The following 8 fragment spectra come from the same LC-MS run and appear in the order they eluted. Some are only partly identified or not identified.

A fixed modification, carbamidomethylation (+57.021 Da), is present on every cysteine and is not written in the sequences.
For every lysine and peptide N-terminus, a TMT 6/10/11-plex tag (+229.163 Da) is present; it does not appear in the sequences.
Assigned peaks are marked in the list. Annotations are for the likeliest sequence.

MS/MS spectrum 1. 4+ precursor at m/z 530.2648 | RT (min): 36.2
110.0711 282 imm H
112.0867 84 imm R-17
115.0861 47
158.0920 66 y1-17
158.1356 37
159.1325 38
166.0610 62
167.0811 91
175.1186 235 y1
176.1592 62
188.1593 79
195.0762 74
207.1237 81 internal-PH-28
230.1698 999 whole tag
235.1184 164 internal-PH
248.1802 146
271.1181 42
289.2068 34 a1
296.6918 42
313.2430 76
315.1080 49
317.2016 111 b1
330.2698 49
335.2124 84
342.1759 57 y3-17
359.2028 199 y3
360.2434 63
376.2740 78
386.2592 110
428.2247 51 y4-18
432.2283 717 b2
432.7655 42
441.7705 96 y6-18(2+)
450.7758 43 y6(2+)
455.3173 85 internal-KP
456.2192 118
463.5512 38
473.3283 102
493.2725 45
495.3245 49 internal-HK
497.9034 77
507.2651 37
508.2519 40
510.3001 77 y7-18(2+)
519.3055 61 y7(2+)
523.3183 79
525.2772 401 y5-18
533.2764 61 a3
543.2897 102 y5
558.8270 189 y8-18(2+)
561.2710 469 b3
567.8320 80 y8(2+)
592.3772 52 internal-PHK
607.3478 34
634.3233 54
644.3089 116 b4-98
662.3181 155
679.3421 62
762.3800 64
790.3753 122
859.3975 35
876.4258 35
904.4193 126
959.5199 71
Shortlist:
- SN(deam)ET(ph)QNPHKPSPSR | 0.85
- anything else | 0.15
Precursor mass error: -0.4 ppm

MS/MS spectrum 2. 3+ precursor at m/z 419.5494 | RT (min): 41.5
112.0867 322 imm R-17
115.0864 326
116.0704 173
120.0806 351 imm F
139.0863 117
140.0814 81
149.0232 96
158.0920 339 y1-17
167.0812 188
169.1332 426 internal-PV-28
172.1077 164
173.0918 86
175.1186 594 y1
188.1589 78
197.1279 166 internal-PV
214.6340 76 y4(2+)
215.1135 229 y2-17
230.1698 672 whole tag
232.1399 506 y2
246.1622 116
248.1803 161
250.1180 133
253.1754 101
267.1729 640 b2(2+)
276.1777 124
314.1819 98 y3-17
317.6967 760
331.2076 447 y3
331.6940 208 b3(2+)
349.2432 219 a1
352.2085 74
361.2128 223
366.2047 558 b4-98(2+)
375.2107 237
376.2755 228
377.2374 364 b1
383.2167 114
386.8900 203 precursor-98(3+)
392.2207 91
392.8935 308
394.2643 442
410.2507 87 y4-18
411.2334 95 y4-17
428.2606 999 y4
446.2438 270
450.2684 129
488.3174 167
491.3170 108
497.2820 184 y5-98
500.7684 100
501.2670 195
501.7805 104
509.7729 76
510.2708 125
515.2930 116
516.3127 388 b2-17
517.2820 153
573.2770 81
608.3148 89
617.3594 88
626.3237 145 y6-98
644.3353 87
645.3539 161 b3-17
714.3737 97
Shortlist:
- FRES(ph)PVGR | 0.99
Precursor mass error: -1.1 ppm
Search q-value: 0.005

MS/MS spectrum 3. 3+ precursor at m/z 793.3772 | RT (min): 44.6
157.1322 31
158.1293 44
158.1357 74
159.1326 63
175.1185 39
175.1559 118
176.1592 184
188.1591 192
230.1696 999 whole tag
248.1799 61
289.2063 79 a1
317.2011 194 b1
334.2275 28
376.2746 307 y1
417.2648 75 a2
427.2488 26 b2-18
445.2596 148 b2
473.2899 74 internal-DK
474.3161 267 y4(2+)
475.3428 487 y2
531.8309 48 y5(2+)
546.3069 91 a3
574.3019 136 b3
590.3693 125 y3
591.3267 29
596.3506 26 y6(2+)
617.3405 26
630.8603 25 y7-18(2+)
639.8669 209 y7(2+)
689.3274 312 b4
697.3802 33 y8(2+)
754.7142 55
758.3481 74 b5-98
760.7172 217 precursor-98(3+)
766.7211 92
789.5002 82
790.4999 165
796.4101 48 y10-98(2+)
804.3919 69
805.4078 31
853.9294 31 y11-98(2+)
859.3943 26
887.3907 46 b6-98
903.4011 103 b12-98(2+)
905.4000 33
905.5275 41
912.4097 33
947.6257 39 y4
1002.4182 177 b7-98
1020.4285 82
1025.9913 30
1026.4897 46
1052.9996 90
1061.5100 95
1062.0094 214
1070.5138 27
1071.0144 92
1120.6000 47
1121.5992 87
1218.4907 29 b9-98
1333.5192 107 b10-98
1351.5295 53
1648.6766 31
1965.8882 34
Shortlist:
- SQEDS(ph)EDSEDKDVK | 0.50
- SQEDSEDS(ph)EDKDVK | 0.45

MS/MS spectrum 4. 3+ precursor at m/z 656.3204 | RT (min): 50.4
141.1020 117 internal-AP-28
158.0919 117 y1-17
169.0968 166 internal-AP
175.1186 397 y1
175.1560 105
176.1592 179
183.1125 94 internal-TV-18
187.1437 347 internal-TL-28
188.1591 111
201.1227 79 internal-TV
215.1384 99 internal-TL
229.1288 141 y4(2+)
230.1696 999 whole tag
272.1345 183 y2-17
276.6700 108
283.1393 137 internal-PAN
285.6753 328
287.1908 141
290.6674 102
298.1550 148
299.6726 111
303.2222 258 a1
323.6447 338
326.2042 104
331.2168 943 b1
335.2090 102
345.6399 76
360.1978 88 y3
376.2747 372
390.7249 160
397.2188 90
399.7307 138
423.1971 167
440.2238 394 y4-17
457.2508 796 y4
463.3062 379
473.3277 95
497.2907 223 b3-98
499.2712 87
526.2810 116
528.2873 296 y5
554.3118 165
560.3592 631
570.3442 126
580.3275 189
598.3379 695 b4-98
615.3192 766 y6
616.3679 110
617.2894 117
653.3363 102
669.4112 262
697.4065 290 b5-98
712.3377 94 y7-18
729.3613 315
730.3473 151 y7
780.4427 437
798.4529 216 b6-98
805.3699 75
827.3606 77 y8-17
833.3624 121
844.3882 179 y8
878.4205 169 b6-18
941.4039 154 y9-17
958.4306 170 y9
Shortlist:
- TPS(ph)TVTLNNN(deam)SAPANR | 0.50
- TPS(ph)TVTLNN(deam)NSAPANR | 0.40

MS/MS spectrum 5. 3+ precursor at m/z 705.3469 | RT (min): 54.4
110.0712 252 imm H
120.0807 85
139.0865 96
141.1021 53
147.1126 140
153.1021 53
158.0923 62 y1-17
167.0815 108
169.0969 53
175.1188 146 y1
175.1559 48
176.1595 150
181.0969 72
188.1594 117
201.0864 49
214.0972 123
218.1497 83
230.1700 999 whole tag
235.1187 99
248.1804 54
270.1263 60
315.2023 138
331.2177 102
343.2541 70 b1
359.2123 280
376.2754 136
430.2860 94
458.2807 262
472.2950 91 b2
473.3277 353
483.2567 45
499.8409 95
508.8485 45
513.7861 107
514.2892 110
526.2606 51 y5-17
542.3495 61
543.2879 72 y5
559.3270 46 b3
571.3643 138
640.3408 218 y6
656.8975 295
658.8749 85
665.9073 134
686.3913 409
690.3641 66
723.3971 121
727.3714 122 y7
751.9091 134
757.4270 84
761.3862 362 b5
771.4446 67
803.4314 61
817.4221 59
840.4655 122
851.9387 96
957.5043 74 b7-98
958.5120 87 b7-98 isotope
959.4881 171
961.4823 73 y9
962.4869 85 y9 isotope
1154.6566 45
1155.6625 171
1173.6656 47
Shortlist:
- LESSDLT(ph)PPHSPPPSSR picked at isotope +1 | 0.98
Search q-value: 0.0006

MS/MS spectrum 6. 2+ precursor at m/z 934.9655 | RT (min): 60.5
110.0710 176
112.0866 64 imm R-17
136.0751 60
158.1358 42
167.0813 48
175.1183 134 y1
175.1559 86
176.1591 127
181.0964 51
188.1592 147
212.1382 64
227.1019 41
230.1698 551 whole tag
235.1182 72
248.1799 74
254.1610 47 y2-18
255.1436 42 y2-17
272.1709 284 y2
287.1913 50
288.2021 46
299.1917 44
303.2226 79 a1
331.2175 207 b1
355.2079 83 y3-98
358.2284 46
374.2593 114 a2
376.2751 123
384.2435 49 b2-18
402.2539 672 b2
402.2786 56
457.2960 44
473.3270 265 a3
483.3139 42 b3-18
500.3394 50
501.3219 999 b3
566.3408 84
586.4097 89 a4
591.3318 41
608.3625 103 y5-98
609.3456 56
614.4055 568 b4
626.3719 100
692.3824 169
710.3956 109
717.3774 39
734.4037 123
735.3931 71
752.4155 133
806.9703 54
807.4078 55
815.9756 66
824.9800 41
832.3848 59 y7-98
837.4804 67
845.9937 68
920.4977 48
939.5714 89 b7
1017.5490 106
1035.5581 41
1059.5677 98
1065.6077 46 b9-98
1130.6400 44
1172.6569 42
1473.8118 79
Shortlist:
- TAVIPIN(deam)GS(ph)PRT(ph)PR | 0.90
Precursor mass error: +0.2 ppm

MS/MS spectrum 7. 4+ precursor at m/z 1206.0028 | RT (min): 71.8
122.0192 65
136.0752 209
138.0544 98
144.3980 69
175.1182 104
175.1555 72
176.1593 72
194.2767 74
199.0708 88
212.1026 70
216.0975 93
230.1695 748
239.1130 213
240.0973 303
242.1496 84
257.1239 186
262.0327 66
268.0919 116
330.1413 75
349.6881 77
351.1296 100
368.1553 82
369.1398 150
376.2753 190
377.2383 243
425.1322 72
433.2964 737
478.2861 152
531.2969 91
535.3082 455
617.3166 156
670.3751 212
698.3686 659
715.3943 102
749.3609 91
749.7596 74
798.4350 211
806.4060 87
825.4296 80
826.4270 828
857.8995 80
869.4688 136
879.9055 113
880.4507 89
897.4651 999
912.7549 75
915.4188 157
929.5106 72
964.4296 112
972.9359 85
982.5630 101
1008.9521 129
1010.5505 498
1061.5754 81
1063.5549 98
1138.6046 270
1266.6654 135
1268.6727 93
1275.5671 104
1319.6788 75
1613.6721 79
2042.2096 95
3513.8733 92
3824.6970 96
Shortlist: none found

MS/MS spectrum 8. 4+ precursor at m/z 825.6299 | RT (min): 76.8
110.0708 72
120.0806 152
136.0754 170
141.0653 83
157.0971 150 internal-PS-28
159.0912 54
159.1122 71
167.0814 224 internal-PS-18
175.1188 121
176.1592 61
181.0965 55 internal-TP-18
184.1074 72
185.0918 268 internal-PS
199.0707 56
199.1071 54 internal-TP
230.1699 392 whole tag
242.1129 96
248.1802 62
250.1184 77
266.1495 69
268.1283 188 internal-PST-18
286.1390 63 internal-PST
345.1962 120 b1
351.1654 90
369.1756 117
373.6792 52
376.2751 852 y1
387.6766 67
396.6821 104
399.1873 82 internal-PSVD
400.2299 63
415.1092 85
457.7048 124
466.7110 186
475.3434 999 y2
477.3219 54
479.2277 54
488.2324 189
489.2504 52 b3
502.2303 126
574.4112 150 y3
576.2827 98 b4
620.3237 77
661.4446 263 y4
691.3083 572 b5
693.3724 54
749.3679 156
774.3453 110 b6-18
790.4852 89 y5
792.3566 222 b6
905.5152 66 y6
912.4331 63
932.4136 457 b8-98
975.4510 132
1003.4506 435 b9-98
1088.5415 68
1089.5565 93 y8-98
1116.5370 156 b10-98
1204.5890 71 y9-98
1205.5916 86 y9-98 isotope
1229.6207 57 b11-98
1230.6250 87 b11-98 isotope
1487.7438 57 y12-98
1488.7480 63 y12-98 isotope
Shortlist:
- DSGSDTAS(ph)AIIPSTTPSVDS(ph)DDESVVK picked at isotope +1 | 0.75
- DSGSDTAS(ph)AIIPSTT(ph)PSVDSDDESVVK picked at isotope +1 | 0.10
- DSGSDTAS(ph)AIIPSTTPS(ph)VDSDDESVVK picked at isotope +1 | 0.05

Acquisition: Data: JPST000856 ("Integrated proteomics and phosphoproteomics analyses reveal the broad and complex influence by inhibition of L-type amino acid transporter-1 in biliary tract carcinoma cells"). Sample: Homo sapiens. Conditions of this sample: strain: KKU-100; material: biliary tract cancer cells; extract: IMAC phosphopeptide enrichment. Proteolytic enzyme: trypsin. The instrument used was Q Exactive.